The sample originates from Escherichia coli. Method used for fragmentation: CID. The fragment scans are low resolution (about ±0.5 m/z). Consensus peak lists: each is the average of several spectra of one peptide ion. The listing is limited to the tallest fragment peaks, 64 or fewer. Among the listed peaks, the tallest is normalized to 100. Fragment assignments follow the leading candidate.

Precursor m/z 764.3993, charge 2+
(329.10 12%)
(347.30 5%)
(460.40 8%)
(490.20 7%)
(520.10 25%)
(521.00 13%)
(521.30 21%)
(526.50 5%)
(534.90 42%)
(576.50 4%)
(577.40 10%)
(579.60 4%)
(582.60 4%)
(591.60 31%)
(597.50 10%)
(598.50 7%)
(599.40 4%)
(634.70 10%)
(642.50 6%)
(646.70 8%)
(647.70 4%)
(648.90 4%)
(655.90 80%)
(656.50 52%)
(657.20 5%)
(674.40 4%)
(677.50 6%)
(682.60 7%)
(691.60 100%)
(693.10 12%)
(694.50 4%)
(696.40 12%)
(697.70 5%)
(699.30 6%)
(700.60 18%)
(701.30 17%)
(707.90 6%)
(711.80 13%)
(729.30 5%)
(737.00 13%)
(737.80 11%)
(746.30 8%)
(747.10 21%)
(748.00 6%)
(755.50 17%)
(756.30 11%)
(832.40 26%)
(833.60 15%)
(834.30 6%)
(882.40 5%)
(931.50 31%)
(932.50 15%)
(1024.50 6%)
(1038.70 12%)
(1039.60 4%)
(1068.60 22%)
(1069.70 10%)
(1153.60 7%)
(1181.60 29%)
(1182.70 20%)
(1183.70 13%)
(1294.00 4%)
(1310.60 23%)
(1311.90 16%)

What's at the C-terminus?
Residue: lysine (K).

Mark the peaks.
- y4, 460.40
- y5, 597.50
- y6, 696.40
- y8, 882.40
- y9, 1038.70
- y9++, 520.10
- y10++, 577.40
- y12++, 707.90
- b4, 490.20
- b7, 832.40
- b8, 931.50
- b9, 1068.60
- b9++, 534.90
- b10, 1181.60
- b10++, 591.60
- b11, 1310.60
- b11++, 655.90
- b12++, 691.60
- y3-H2O, 329.10
- parent-H2O++, 755.50
- b7 isotope, 833.60
- b8 isotope, 932.50
- y9 isotope, 1039.60
- b9 isotope, 1069.70
- b10 isotope, 1182.70

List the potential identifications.
IFNDRGEVHIEAK
Confidence: very high

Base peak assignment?
The peak at m/z 691.60 belongs to b12++, i.e. the first 12 residues (IFNDRGEVHIEA), charge 2+.

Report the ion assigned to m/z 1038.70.
Peak at m/z 1038.70, assigned y9: the last 9 residues (RGEVHIEAK), charge 1+.

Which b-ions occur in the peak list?
b4, b7, b8, b9, b10, b11 and b12.

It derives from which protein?
Dimethyl sulfoxide reductase DmsA (dmsA, P18775), residues 744 to 756.